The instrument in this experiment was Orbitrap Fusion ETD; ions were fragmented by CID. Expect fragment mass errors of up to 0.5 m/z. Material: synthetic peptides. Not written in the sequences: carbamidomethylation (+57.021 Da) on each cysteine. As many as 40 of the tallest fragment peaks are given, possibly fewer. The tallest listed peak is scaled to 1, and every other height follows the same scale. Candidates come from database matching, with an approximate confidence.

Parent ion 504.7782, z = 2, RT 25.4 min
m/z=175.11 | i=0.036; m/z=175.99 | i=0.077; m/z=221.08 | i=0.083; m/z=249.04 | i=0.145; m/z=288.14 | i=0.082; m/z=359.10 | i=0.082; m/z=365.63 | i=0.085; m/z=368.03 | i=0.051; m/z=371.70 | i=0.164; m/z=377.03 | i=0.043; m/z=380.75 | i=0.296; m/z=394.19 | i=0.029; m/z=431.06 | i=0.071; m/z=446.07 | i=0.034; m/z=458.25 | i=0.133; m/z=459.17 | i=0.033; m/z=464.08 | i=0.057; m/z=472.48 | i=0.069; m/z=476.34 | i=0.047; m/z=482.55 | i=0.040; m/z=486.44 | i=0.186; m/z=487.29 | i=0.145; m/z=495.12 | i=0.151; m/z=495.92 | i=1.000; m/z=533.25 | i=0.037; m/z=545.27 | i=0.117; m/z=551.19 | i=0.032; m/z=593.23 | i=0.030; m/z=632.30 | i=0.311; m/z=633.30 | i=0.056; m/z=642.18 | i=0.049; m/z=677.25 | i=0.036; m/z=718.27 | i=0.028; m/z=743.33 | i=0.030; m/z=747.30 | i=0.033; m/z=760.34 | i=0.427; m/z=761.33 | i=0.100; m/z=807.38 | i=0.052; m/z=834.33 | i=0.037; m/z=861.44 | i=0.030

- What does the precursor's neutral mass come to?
  A neutral mass of 1007.542 Da follows from (m/z − 1.00728) × 2.

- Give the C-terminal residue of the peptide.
  Residue: arginine (R).

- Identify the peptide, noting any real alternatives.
  FTQSSGLIR
Confidence: 99%

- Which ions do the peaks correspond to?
  - 175.11: y1
- 221.08: a2
- 249.04: b2
- 288.14: y2
- 359.10: b3-H2O
- 371.70: y7-H2O++
- 377.03: b3
- 380.75: y7++
- 446.07: b4-H2O
- 458.25: y4
- 459.17: y4 M+1
- 464.08: b4
- 495.92: prec-H2O++
- 533.25: b5-H2O
- 545.27: y5
- 551.19: b5
- 632.30: y6
- 633.30: y6 M+1
- 743.33: y7-NH3
- 760.34: y7
- 761.33: y7 M+1
- 834.33: b8
- 861.44: y8

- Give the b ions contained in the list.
  b2, b3, b4, b5 and b8.

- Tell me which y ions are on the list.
  y1, y2, y4, y5, y6, y7 and y8.